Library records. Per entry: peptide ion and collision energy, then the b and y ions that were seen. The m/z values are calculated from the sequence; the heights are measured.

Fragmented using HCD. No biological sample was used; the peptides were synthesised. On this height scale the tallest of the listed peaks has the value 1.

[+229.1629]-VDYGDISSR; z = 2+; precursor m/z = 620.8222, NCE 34
BEGIN PEAKS
462.267;1.00 y4
779.377;0.72 b5
444.266;0.52 b2
175.119;0.37 y1
797.379;0.33 y7
329.239;0.20 b1
912.406;0.12 y8
892.461;0.09 b6
607.329;0.06 b3
979.493;0.06 b7
349.183;0.05 y3
1066.525;0.05 b8
262.151;0.04 y2
634.315;0.04 y6
664.350;0.04 b4
577.294;0.02 y5
END PEAKS

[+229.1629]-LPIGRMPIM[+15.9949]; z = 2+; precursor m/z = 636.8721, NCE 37
BEGIN PEAKS
343.254;1.00 b1
930.490;0.36 y8
383.760;0.26 b5 2+
554.349;0.14 b8 2+
166.053;0.13 y1
553.391;0.11 b3
376.190;0.10 y3
449.281;0.08 b6 2+
497.807;0.08 b7 2+
279.137;0.05 y2
610.413;0.04 b4
440.307;0.03 b2
507.231;0.03 y4
720.353;0.03 y6
833.437;0.02 y7
465.749;0.01 y8 2+
END PEAKS

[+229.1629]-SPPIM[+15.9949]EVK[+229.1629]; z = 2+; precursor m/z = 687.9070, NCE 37
BEGIN PEAKS
317.202;1.00 b1
529.810;0.71 y7 2+
376.276;0.38 y1
475.344;0.26 y2
1058.612;0.22 y7
604.387;0.18 y3
624.392;0.11 b4
481.283;0.09 y6 2+
751.422;0.07 y4
900.470;0.07 b6
961.559;0.06 y6
414.255;0.05 b2
864.506;0.03 y5
771.427;0.02 b5
999.538;0.02 b7
END PEAKS

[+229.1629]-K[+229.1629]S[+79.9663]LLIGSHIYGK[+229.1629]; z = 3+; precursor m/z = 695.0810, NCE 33
BEGIN PEAKS
596.361;1.00 y3
709.445;0.35 y4
433.297;0.33 y2
490.801;0.23 b4 2+
547.343;0.23 b5 2+
687.899;0.20 b8 2+
423.755;0.17 y5 2+
744.441;0.14 b9 2+
495.782;0.12 y7 2+
377.717;0.10 b2 2+
552.324;0.09 y8 2+
990.557;0.09 y7
665.408;0.08 y10 2+
376.276;0.07 y1
575.854;0.07 b6 2+
846.503;0.05 y5
434.259;0.04 b3 2+
467.271;0.04 y6 2+
1103.641;0.04 y8
587.428;0.03 b1
608.866;0.03 y9 2+
619.370;0.03 b7 2+
933.536;0.03 y6
294.218;0.02 b1 2+
825.973;0.02 b10 2+
980.595;0.02 b4
1216.725;0.02 y9
1093.679;0.01 b5
END PEAKS

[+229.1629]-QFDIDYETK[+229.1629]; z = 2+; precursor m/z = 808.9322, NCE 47
BEGIN PEAKS
358.229;1.00 b1
620.324;0.89 b3
376.276;0.36 y1
477.323;0.35 y2
848.435;0.28 b5
505.297;0.17 b2
769.429;0.10 y4
606.366;0.08 y3
733.408;0.06 b4
884.456;0.03 y5
1011.498;0.03 b6
997.540;0.02 y6
1112.567;0.01 y7
1140.541;0.01 b7
END PEAKS

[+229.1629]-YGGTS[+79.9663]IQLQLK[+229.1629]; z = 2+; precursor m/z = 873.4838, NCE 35
BEGIN PEAKS
376.276;1.00 y1
489.360;0.56 y2
393.234;0.42 b1
617.418;0.34 y3
858.561;0.29 y5
730.502;0.28 y4
608.324;0.22 b4
450.255;0.18 b2
971.645;0.15 y6
507.276;0.13 b3
END PEAKS

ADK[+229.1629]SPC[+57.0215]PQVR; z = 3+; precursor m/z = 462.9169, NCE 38
BEGIN PEAKS
499.299;1.00 y4
756.382;0.49 y6
544.329;0.28 b3
631.361;0.25 b4
659.329;0.25 y5
175.119;0.22 y1
187.071;0.16 b2
600.840;0.10 y8 2+
250.153;0.08 y4 2+
378.695;0.08 y6 2+
272.668;0.06 b3 2+
402.246;0.06 y3
843.414;0.04 y7
274.187;0.03 y2
658.353;0.03 y9 2+
END PEAKS

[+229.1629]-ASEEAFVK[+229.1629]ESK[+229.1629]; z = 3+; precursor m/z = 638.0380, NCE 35
BEGIN PEAKS
463.308;1.00 y2
301.207;0.91 b1
633.895;0.81 y7 2+
646.325;0.75 b4
592.350;0.71 y3
806.453;0.63 y10 2+
717.362;0.60 b5
376.276;0.52 y1
660.882;0.51 b8 2+
475.308;0.50 y4 2+
864.430;0.48 b6
517.282;0.47 b3
725.403;0.46 b9 2+
524.842;0.41 y5 2+
598.376;0.40 y6 2+
698.416;0.36 y8 2+
388.239;0.35 b2
963.498;0.23 b7
949.608;0.21 y4
762.937;0.17 y9 2+
768.919;0.16 b10 2+
1048.677;0.08 y5
1195.745;0.04 y6
1266.782;0.03 y7
END PEAKS

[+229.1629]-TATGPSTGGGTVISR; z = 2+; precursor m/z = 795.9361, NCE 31
BEGIN PEAKS
503.303;1.00 b3
1088.569;0.95 y12
402.255;0.88 b2
331.218;0.85 b1
1189.617;0.79 y13
1260.654;0.74 y14
560.324;0.68 b4
1031.548;0.61 y11
175.119;0.47 y1
1216.637;0.35 b12
746.416;0.33 y8
1416.753;0.26 b14
845.457;0.24 b7
1117.569;0.22 b11
1329.721;0.21 b13
744.409;0.15 b6
847.463;0.14 y9
262.151;0.12 y2
902.478;0.10 b8
375.235;0.09 y3
689.394;0.09 y7
934.495;0.09 y10
959.500;0.09 b9
474.303;0.08 y4
1016.521;0.08 b10
632.373;0.03 y6
END PEAKS

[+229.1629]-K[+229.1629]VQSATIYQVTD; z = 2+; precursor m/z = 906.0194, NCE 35
BEGIN PEAKS
537.340;1.00 b6 2+
593.882;0.85 b7 2+
739.443;0.52 b9 2+
675.413;0.48 b8 2+
1073.672;0.17 b6
235.092;0.10 y2
1186.756;0.10 b7
587.428;0.09 b1
972.624;0.08 b5
686.497;0.05 b2
788.977;0.05 b10 2+
814.555;0.05 b3
1349.819;0.05 b8
901.587;0.03 b4
334.161;0.02 y3
1477.878;0.02 b9
END PEAKS

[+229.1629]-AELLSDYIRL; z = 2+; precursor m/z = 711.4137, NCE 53
BEGIN PEAKS
430.250;1.00 b2
543.334;0.68 b3
301.207;0.47 b1
288.203;0.41 y2
858.477;0.28 b6
656.418;0.22 b4
401.287;0.12 y3
564.350;0.12 y4
132.102;0.08 y1
743.450;0.08 b5
END PEAKS

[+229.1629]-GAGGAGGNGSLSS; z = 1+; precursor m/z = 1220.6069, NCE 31
BEGIN PEAKS
1115.564;1.00 b12
1028.532;0.88 b11
915.448;0.84 b10
543.309;0.79 b5
771.395;0.55 b8
472.272;0.49 b4
358.229;0.41 b2
600.330;0.37 b6
657.352;0.33 b7
828.416;0.31 b9
287.192;0.25 b1
415.250;0.18 b3
END PEAKS